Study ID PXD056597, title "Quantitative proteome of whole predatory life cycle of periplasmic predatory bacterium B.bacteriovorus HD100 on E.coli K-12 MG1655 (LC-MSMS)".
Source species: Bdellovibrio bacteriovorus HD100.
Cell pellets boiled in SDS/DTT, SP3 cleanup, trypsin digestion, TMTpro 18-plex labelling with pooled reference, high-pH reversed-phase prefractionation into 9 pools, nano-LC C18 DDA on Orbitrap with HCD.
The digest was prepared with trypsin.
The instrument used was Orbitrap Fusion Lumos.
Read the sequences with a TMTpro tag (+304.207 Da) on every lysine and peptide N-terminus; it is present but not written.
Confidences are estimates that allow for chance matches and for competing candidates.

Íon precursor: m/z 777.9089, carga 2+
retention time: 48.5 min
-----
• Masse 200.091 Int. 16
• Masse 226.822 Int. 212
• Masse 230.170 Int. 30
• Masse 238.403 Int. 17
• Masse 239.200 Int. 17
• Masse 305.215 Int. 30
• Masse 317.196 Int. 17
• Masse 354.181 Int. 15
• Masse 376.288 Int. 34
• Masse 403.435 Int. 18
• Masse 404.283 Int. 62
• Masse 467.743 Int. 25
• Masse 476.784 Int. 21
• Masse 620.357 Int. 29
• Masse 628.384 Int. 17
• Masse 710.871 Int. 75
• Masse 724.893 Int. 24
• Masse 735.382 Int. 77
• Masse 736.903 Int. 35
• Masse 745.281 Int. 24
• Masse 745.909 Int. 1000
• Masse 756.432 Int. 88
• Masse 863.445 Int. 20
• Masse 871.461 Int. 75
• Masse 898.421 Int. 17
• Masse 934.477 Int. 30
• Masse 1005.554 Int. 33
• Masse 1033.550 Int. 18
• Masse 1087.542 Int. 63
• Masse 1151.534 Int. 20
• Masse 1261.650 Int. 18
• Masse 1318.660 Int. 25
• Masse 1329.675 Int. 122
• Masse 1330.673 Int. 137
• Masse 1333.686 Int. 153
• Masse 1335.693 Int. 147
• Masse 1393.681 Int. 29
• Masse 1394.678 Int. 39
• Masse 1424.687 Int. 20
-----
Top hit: VTDDQAVM[+15.9949]LSR
Certainty: probable, 90%
Mods: oxidation on M8
Calculated mass: 1553.8044 Da
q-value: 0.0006
Protein: Ribonuclease Y 1 (rny1, Q6MNQ3)
Order taken from the database: T2-D3, M8-R11
Assignments: {"305.215": "intact tag", "376.288": "a1", "404.283": "b1", "620.357": "b3", "735.382": "b4", "745.909": "precursor-CH4SO 2+", "756.432": "y7-CH4SO", "863.445": "b5", "871.461": "y8-CH4SO", "934.477": "b6", "1005.554": "a7", "1033.550": "b7", "1087.542": "y10-CH4SO", "1151.534": "y10"}